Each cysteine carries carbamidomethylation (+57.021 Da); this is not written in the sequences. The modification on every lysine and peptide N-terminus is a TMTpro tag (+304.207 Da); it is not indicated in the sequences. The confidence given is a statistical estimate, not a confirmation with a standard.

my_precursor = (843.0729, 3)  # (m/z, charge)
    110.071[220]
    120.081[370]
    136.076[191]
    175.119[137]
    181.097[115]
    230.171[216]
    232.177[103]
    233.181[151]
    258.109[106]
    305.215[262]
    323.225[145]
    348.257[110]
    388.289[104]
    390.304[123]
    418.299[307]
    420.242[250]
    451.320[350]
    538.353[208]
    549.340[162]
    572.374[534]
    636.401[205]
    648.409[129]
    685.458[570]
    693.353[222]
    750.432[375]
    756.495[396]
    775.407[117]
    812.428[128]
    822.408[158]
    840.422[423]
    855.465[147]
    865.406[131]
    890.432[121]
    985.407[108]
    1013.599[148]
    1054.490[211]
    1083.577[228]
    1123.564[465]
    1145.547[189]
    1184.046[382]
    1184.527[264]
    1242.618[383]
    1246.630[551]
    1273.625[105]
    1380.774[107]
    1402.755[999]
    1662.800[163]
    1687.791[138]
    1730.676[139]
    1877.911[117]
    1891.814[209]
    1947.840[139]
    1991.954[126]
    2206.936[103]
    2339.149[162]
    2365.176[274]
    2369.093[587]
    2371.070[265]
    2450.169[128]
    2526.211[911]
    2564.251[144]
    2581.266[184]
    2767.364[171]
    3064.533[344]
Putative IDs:
  DWSFPYEFSYGADGGAK plus a sodium ion in place of a proton (+21.982 Da), site not determined, possible, 40%
Measured neutral mass: 2526.197 Da
Peak labels:
    110.071[220] [?]
    120.081[370] [immonium F]
    136.076[191] [immonium Y]
    175.119[137] [?]
    181.097[115] [?]
    230.171[216] [?]
    232.177[103] [?]
    233.181[151] [?]
    258.109[106] [?]
    305.215[262] [tag ion]
    323.225[145] [?]
    348.257[110] [?]
    388.289[104] [?]
    390.304[123] [?]
    418.299[307] [?]
    420.242[250] [b1]
    451.320[350] [y1]
    538.353[208] [?]
    549.340[162] [?]
    572.374[534] [?]
    636.401[205] [y4]
    648.409[129] [?]
    685.458[570] [?]
    693.353[222] [b3]
    750.432[375] [?]
    756.495[396] [?]
    775.407[117] [?]
    812.428[128] [a4]
    822.408[158] [b4-H2O]
    840.422[423] [b4]
    855.465[147] [?]
    865.406[131] [?]
    890.432[121] [?]
    985.407[108] [?]
    1013.599[148] [?]
    1054.490[211] [y16 2+]
    1083.577[228] [?]
    1123.564[465] [?]
    1145.547[189] [?]
    1184.046[382] [?]
    1184.527[264] [?]
    1242.618[383] [?]
    1246.630[551] [?]
    1273.625[105] [?]
    1380.774[107] [?]
    1402.755[999] [?]
    1662.800[163] [?]
    1687.791[138] [y13]
    1730.676[139] [?]
    1877.911[117] [?]
    1891.814[209] [b13]
    1947.840[139] [?]
    1991.954[126] [?]
    2206.936[103] [?]
    2339.149[162] [?]
    2365.176[274] [?]
    2369.093[587] [?]
    2371.070[265] [?]
    2450.169[128] [?]
    2526.211[911] [?]
    2564.251[144] [?]
    2581.266[184] [?]
    2767.364[171] [?]
    3064.533[344] [?]

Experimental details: Biological source: Rattus norvegicus. Sample details: material: hippocampus; time: aged (70 weeks old at start); tmt mix: ethanol gavage and water gavage rats; fraction: 4. The protease here was trypsin. Acquisition instrument: Q Exactive HF.